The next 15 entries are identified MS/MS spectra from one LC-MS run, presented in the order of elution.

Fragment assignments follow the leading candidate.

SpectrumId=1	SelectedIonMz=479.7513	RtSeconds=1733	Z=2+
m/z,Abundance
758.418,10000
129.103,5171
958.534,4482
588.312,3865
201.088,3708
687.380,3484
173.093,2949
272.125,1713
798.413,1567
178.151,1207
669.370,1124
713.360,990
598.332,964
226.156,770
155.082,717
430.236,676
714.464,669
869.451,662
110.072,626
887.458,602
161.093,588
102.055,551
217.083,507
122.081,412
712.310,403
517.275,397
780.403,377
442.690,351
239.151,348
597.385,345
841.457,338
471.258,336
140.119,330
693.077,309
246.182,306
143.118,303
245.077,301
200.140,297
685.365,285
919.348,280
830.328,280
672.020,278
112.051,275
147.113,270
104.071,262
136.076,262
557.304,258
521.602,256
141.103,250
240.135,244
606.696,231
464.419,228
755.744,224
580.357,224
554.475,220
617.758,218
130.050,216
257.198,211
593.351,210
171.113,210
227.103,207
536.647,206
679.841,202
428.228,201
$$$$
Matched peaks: 161.093: y2 | 517.275: y5 | 588.312: y6 | 687.380: y7 | 758.418: y8 | 887.458: y9 | 201.088: b2 | 272.125: b3 | 598.332: b6 | 669.370: b7 | 798.413: b8 | 869.451: b9 | 780.403: b8-H2O | 173.093: a2 | 841.457: a9 | 143.118: int. AV-CO | 171.113: int. AV | 428.228: int. ARAE | 102.055: E immonium
Candidate peptides:
#1 AEAVARAEAA [almost certain]
Modifications: none; Elemental formula: C39H67N13O15; Intensity explained: 57%; Protein match: Latent-transforming growth factor beta-binding protein 4 (LTBP4, Q8N2S1)

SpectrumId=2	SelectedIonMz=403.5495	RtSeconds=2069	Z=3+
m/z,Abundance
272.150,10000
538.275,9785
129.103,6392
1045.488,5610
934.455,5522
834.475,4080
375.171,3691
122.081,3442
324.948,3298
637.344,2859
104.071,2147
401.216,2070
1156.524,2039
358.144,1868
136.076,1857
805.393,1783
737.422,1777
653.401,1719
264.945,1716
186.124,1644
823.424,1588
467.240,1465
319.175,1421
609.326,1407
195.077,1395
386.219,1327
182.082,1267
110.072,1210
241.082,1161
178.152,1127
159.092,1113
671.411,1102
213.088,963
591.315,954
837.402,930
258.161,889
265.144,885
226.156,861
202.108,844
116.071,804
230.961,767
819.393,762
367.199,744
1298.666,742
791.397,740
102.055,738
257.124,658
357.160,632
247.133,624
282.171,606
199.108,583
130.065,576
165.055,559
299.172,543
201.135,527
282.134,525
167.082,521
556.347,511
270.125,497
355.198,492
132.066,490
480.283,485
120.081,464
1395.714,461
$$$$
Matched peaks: 182.082: y1 | 367.199: y3 | 480.283: y4 | 609.326: y5 | 737.422: y6 | 834.475: y7 | 375.171: b3 | 591.315: y5-H2O | 357.160: b3-H2O | 358.144: b3-NH3 | 102.055: E immonium | 136.076: Y immonium
Candidate peptides:
#1 KMDPKELGKY [almost certain]
Modifications: none; Elemental formula: C54H89N13O16S; Intensity explained: 18%; Protein match: Nucleotide sugar transporter SLC35D2 (SLC35D2, Q76EJ3)

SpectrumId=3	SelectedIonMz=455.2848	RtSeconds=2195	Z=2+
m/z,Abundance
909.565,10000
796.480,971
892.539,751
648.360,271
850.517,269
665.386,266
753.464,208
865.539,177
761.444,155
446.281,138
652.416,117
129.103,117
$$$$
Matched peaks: 652.416: y6 | 753.464: y7 | 665.386: b6 | 648.360: b6-NH3 | 761.444: b7-NH3 | 446.281: prec-H2O 2+ | 909.565: prec
Candidate peptides:
#1 RTGPPRLL [highly likely]
Modifications: none; Elemental formula: C40H72N14O10; Intensity explained: 83%; Protein match: Arf-GAP with Rho-GAP domain, ANK repeat and PH domain-containing protein 1 (ARAP1, Q96P48)

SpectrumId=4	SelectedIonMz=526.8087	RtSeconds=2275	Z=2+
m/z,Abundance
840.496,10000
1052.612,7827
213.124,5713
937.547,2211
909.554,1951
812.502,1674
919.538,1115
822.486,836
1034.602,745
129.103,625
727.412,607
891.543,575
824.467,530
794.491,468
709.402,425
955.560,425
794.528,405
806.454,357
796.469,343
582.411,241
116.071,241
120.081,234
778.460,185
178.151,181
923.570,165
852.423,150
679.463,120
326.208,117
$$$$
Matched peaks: 116.071: y1 | 213.124: y2 | 326.208: y3 | 794.528: y7 | 923.570: y8 | 727.412: b6 | 840.496: b7 | 937.547: b8 | 709.402: b6-H2O | 822.486: b7-H2O | 919.538: b8-H2O | 812.502: a7 | 909.554: a8 | 1052.612: prec
Candidate peptides:
#1 EEARKLLPP [almost certain]
Modifications: none; Elemental formula: C47H81N13O14; Intensity explained: 87%; Protein match: Heterogeneous nuclear ribonucleoprotein U-like protein 2 (HNRNPUL2, Q1KMD3)

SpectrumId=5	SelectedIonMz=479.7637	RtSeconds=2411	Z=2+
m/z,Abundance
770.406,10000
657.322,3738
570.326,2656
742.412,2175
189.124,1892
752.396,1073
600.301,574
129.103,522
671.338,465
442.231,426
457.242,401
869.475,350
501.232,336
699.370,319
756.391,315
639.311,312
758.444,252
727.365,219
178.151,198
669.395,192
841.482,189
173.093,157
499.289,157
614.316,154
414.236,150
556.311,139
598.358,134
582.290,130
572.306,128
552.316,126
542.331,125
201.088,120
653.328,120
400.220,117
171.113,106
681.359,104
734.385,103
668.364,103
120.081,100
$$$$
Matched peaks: 189.124: y2 | 758.444: y8 | 201.088: b2 | 501.232: b5 | 600.301: b6 | 657.322: b7 | 770.406: b8 | 869.475: b9 | 171.113: y2-H2O | 582.290: b6-H2O | 639.311: b7-H2O | 752.396: b8-H2O | 173.093: a2 | 572.306: a6 | 742.412: a8 | 841.482: a9 | 400.220: int. KGDV
Candidate peptides:
#1 AEKGDVGLVA [almost certain]
Modifications: none; Elemental formula: C41H71N11O15; Intensity explained: 75%; Protein match: DNA ligase 1 (LIG1, P18858)

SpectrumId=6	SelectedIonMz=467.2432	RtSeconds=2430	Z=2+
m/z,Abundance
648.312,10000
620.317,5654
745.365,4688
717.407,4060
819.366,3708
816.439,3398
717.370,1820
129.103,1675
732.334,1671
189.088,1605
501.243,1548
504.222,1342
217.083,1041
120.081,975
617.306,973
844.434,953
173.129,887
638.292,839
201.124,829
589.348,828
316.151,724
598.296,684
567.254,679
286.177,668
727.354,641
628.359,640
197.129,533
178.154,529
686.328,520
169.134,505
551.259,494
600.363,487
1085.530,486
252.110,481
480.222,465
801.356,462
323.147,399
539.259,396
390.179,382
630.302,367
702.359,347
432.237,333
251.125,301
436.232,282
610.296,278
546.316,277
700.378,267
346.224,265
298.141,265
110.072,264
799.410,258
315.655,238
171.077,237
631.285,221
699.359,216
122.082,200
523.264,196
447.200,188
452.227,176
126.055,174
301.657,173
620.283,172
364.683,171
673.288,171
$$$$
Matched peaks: 286.177: y3 | 589.348: y5 | 717.407: y6 | 217.083: b2 | 501.243: b4 | 251.125: b4 2+ | 648.312: b5 | 745.365: b6 | 844.434: b7 | 700.378: y6-NH3 | 630.302: b5-H2O | 631.285: b5-NH3 | 315.655: b5-H2O 2+ | 727.354: b6-H2O | 189.088: a2 | 620.317: a5 | 717.370: a6 | 816.439: a7 | 169.134: int. PV-CO | 197.129: int. PV | 432.237: int. QRF | 120.081: F immonium
Candidate peptides:
#1 SEQRFPVA [almost certain]
Modifications: none; Elemental formula: C41H64N12O13; Intensity explained: 63%; Protein match: Telomere-associated protein RIF1 (RIF1, Q5UIP0)

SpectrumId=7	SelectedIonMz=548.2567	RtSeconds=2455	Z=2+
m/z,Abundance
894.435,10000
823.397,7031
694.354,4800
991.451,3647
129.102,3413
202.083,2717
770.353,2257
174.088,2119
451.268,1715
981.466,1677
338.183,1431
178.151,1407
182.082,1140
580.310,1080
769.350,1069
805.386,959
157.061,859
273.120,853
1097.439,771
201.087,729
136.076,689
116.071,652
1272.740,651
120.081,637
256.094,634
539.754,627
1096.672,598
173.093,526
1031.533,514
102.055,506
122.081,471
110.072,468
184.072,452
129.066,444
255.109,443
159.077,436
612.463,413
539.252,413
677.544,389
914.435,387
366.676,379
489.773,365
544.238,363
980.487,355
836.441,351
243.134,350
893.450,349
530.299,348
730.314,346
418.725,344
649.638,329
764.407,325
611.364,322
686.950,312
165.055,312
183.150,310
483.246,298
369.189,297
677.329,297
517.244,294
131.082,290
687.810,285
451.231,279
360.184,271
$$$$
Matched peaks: 182.082: y1 | 338.183: y2 | 451.268: y3 | 580.310: y4 | 694.354: y5 | 823.397: y6 | 894.435: y7 | 981.466: y8 | 202.083: b2 | 273.120: b3 | 914.435: b8 | 677.329: y5-NH3 | 805.386: y6-H2O | 184.072: b2-H2O | 255.109: b3-H2O | 256.094: b3-NH3 | 174.088: a2 | 539.252: prec-H2O 2+ | 131.082: int. SA-CO | 159.077: int. SA | 173.093: int. AE-CO | 201.087: int. AE | 243.134: int. EL | 102.055: E immonium | 136.076: Y immonium
Candidate peptides:
#1 NSAENELRY [almost certain]
Modifications: none; Elemental formula: C45H70N14O18; Intensity explained: 61%; Protein match: Coiled-coil domain-containing protein 30 (CCDC30, Q5VVM6)

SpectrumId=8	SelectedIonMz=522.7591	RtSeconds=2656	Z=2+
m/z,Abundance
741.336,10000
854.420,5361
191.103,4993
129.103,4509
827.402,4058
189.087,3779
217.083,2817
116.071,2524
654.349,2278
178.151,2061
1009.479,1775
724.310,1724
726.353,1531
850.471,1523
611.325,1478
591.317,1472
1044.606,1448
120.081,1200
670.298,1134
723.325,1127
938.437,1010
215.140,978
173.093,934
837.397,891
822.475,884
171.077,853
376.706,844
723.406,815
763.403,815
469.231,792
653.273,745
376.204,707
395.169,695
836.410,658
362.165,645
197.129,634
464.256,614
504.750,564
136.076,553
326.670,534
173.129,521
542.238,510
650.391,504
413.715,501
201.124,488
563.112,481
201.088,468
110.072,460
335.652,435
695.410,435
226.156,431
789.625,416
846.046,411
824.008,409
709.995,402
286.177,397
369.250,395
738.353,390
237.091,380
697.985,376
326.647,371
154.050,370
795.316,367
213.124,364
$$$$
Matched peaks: 191.103: y2 | 395.169: b3 | 542.238: b4 | 670.298: b5 | 335.652: b5 2+ | 741.336: b6 | 854.420: b7 | 173.093: y2-H2O | 286.177: y3-H2O | 653.273: b5-NH3 | 326.647: b5-H2O 2+ | 723.325: b6-H2O | 724.310: b6-NH3 | 362.165: b6-H2O 2+ | 836.410: b7-H2O | 837.397: b7-NH3 | 938.437: b8-NH3 | 469.231: b8-H2O 2+ | 197.129: int. LT-H2O | 215.140: int. LT | 110.072: H immonium | 120.081: F immonium
Candidate peptides:
#1 QEHFQALTA [almost certain]
Modifications: none; Elemental formula: C46H69N13O15; Intensity explained: 43%; Protein match: Heat shock factor-binding protein 1-like protein 1 (HSBP1L1, C9JCN9)
Probable second peptide in the scan: SETDFKVM(ox)A, charge 2, m/z 522.24; its peaks: 217.083: b2 | 237.091: y2 | 464.256: y4 | 611.325: y5 | 726.353: y6 | 827.402: y7

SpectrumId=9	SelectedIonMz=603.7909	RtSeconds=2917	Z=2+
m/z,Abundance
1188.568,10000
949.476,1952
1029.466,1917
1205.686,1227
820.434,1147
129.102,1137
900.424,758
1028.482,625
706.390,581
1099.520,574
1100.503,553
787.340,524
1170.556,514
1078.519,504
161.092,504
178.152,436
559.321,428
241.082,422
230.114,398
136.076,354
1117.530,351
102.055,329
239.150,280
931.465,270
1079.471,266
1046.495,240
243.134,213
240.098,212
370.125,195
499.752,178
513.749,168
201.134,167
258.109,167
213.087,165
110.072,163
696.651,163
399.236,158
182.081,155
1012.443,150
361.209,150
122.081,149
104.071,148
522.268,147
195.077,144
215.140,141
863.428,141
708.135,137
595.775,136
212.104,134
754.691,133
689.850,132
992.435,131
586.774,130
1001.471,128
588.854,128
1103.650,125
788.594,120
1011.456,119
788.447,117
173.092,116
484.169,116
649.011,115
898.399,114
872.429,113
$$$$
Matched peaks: 161.092: y2 | 559.321: y5 | 706.390: y6 | 820.434: y7 | 949.476: y8 | 1078.519: y9 | 258.109: b2 | 1046.495: b8 | 1117.530: b9 | 931.465: y8-H2O | 240.098: b2-H2O | 241.082: b2-NH3 | 370.125: b3-NH3 | 484.169: b4-NH3 | 787.340: b6-NH3 | 900.424: b7-NH3 | 1028.482: b8-H2O | 1029.466: b8-NH3 | 1099.520: b9-H2O | 1100.503: b9-NH3 | 230.114: a2 | 399.236: int. RLE | 102.055: E immonium
Candidate peptides:
#1 QEENFRLEAA [almost certain]
Modifications: none; Elemental formula: C51H79N15O19; Intensity explained: 41%; Protein match: Protein Hook homolog 1 (HOOK1, Q9UJC3)

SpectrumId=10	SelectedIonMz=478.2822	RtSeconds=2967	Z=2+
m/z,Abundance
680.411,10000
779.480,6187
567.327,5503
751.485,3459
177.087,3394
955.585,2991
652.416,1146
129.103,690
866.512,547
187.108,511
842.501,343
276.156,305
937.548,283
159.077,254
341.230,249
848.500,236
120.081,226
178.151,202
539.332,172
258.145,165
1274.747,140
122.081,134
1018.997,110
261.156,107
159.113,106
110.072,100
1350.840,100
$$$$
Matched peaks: 177.087: y2 | 276.156: y3 | 341.230: b3 | 567.327: b5 | 680.411: b6 | 779.480: b7 | 866.512: b8 | 159.077: y2-H2O | 258.145: y3-H2O | 848.500: b8-H2O | 539.332: a5 | 652.416: a6 | 751.485: a7 | 159.113: int. VS-CO | 187.108: int. VS
Candidate peptides:
#1 RLAPEIVSA [almost certain]
Modifications: none; Elemental formula: C42H74N12O13; Intensity explained: 86%; Protein match: Inactive tyrosine-protein kinase PRAG1 (PRAG1, Q86YV5)

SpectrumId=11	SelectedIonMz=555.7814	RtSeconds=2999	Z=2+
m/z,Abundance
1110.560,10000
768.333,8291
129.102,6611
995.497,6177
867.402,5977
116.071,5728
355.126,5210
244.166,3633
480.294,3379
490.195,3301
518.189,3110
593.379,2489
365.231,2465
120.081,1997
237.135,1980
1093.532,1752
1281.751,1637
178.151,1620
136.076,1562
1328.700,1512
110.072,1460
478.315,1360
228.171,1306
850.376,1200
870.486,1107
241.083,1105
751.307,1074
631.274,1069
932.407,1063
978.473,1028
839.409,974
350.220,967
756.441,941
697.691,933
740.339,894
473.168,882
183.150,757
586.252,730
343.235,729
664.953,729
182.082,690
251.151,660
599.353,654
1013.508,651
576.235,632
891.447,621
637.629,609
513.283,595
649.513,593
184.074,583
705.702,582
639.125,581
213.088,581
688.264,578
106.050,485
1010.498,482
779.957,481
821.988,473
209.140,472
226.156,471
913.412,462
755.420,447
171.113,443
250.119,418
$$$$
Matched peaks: 116.071: y1 | 244.166: y2 | 343.235: y3 | 480.294: y4 | 593.379: y5 | 756.441: y6 | 870.486: y7 | 241.083: b2 | 355.126: b3 | 518.189: b4 | 631.274: b5 | 768.333: b6 | 867.402: b7 | 995.497: b8 | 226.156: y2-H2O | 751.307: b6-NH3 | 850.376: b7-NH3 | 978.473: b8-NH3 | 213.088: a2 | 490.195: a4 | 740.339: a6 | 839.409: a7 | 1110.560: prec | 209.140: int. HV-CO | 228.171: int. VK | 237.135: int. HV | 251.151: int. IH | 350.220: int. IHV | 365.231: int. HVK | 478.315: int. IHVK | 513.283: int. YIHV | 110.072: H immonium | 136.076: Y immonium
Candidate peptides:
#1 (pyro)-QENYIHVKP [almost certain]
Modifications: cyclisation to pyroglutamate on the N-terminus; Elemental formula: C51H75N13O15; Intensity explained: 73%; Protein match: Replication factor C subunit 1 (RFC1, P35251)

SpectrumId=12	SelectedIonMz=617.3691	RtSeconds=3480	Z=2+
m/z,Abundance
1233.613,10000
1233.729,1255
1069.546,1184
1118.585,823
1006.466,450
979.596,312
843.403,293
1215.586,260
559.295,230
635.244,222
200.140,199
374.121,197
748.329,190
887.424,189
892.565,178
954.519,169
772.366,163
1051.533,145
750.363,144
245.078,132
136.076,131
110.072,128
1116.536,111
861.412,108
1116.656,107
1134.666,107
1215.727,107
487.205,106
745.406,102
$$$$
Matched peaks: 892.565: b8 | 979.596: b9 | 1116.656: b10 | 1233.729: prec | 110.072: H immonium
Candidate peptides:
#1 RLLEIPAVSHV [highly likely]
Modifications: none; Elemental formula: C56H96N16O15; Intensity explained: 11%; Protein match: Zinc finger and BTB domain-containing protein 7A (ZBTB7A, O95365)
Probable second peptide in the scan: DEELLGDGHSY, charge 2, m/z 617.76; its peaks: 245.078: b2 | 374.121: b3 | 487.205: b4 | 635.244: y6 | 748.329: y7 | 861.412: y8

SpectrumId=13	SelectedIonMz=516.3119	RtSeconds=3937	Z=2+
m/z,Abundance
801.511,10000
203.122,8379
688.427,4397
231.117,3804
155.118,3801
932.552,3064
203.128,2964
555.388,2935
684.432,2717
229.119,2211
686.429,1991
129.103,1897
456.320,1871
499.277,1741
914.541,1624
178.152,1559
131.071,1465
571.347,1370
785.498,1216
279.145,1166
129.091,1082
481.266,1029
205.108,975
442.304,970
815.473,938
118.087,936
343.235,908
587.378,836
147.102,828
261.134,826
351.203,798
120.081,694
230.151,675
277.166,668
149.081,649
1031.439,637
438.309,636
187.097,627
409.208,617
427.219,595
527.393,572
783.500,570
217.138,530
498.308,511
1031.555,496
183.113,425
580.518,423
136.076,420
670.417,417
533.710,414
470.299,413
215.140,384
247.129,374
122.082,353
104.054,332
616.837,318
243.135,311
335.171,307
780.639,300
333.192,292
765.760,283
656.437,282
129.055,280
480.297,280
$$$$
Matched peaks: 118.087: y1 | 247.129: y2 | 587.378: y5 | 688.427: y6 | 801.511: y7 | 932.552: y8 | 231.117: b2 | 686.429: b6 | 785.498: b7 | 914.541: b8 | 229.119: y2-H2O | 670.417: y6-H2O | 783.500: y7-H2O | 203.122: a2 | 215.140: int. IT | 230.151: int. TK | 343.235: int. ITK | 442.304: int. TKLV | 456.320: int. ITKL | 470.299: int. KLVE | 104.054: M immonium
Candidate peptides:
#1 VMITKLVEV [almost certain]
Modifications: none; Elemental formula: C47H86N10O13S; Intensity explained: 53%; Protein match: Receptor-type tyrosine-protein phosphatase U (PTPRU, Q92729)

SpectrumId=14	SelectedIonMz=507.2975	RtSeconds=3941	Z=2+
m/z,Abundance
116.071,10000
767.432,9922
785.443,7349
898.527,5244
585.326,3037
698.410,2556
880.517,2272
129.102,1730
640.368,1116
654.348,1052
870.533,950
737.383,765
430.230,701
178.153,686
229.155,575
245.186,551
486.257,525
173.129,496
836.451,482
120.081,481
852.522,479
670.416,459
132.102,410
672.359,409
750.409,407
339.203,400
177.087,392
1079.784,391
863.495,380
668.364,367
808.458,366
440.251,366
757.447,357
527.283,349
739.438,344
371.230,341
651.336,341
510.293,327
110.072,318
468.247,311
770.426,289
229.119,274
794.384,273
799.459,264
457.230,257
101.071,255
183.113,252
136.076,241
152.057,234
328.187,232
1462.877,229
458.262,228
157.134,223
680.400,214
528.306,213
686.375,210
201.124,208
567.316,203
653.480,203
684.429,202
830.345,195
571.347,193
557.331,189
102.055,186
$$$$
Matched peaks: 116.071: y1 | 229.155: y2 | 371.230: b3 | 486.257: b4 | 585.326: b5 | 698.410: b6 | 785.443: b7 | 898.527: b8 | 468.247: b4-H2O | 567.316: b5-H2O | 680.400: b6-H2O | 767.432: b7-H2O | 880.517: b8-H2O | 458.262: a4 | 557.331: a5 | 670.416: a6 | 757.447: a7 | 870.533: a8 | 173.129: int. IS-CO | 183.113: int. IS-H2O | 201.124: int. IS | 229.119: int. ID | 328.187: int. IDV | 457.230: int. EIDV | 102.055: E immonium
Candidate peptides:
#1 KEIDVISIP [almost certain]
Modifications: none; Elemental formula: C46H80N10O15; Intensity explained: 73%; Protein match: Kinesin-like protein KIF2C (KIF2C, Q99661)

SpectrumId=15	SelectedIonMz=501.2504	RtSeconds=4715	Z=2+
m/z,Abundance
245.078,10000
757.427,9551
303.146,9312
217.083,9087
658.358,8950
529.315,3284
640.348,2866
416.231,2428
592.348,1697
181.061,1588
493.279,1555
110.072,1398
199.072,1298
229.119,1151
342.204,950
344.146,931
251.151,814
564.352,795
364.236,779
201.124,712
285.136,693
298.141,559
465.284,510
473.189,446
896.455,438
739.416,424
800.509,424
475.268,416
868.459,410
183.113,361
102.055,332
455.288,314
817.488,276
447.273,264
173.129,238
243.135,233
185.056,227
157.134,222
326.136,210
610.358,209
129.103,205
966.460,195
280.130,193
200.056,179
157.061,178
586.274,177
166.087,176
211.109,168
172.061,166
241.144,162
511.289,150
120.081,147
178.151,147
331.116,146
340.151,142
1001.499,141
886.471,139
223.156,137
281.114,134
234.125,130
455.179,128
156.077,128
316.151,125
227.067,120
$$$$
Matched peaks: 166.087: y1 | 303.146: y2 | 416.231: y3 | 529.315: y4 | 658.358: y5 | 757.427: y6 | 886.471: y7 | 245.078: b2 | 344.146: b3 | 473.189: b4 | 586.274: b5 | 285.136: y2-H2O | 640.348: y5-H2O | 739.416: y6-H2O | 868.459: y7-H2O | 227.067: b2-H2O | 326.136: b3-H2O | 455.179: b4-H2O | 217.083: a2 | 316.151: a3 | 1001.499: prec | 201.124: int. EV-CO | 211.109: int. EV-H2O | 223.156: int. IH-CO | 229.119: int. EV | 243.135: int. EL | 251.151: int. IH | 342.204: int. VEL | 364.236: int. LIH | 455.288: int. VELI | 493.279: int. ELIH | 102.055: E immonium | 110.072: H immonium | 120.081: F immonium
Candidate peptides:
#1 DEVELIHF [almost certain]
Modifications: none; Elemental formula: C46H68N10O15; Intensity explained: 85%; Protein match: FACT complex subunit SPT16 (SUPT16H, Q9Y5B9)

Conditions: Derived from Homo sapiens. Immunopeptidomics of HLA class I peptides from HCT116 colon cancer cells treated with the PRMT5 inhibitor T1-44 or DMSO vehicle. The aim is to find retained-intron-derived peptides presented on MHC class I after PRMT5 inhibition. HLA class I complexes immunoprecipitated with W6/32 antibody, eluted with acetic acid, peptides separated on ProSwift RP-1S into two pooled fractions (even/odd), label-free, Orbitrap Fusion Lumos. Sample details: strain: HCT116; material: colon cancer cells. Enzyme: none (no digestion step). Analysis was carried out on Orbitrap Fusion Lumos.